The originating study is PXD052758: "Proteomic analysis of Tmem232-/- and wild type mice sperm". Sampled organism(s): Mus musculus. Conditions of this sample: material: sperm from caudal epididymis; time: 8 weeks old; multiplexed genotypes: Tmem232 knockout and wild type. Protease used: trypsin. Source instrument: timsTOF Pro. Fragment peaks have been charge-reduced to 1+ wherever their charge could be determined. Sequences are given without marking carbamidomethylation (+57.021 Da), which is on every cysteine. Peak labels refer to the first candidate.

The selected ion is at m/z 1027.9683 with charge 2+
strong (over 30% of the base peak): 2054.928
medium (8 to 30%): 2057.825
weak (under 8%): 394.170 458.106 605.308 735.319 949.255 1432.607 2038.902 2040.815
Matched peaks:
b4 394.170
b6-H2O 605.308
y6 735.319
y13 1432.607
parent 2054.928
Candidate sequences:
#1 [Gln->pyro-Glu]-QGPQTKPTGAQQDGQQSCR	60%
Observed mass: 2053.922 Da